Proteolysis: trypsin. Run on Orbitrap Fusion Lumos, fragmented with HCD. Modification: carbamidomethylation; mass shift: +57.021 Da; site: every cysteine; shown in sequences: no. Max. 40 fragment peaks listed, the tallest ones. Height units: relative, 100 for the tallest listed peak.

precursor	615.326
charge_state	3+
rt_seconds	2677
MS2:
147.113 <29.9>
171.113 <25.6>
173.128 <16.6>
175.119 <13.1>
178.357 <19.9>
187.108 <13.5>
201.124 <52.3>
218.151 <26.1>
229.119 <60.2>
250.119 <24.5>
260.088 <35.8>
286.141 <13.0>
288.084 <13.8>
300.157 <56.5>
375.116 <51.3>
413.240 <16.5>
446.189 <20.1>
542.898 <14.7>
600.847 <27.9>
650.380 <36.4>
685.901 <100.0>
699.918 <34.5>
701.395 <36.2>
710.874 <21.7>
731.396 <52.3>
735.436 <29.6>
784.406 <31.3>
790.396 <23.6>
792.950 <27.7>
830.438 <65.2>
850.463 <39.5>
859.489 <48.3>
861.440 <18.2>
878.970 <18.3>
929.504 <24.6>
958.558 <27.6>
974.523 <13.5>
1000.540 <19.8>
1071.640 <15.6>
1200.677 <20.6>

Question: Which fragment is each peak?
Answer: {"y1+": 147.113, "y2+": 218.151, "y7+": 731.396, "y8+": 859.489, "y9+": 958.558, "y10+": 1071.640, "y11+": 1200.677, "y11++": 600.847, "y12++": 650.380, "y13++": 685.901, "y14++": 735.436, "y15++": 792.950, "y16++": 850.463, "y17++": 878.970, "b3+": 260.088, "b4+": 375.116, "y2-NH3+": 201.124, "internal VA": 171.113, "internal VE": 229.119, "internal DVA": 286.141, "internal GDD": 288.084, "internal AVE": 300.157, "internal AVEL": 413.240}

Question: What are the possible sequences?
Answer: {"SGDDVAVELVKGEVEVAK": "99%"}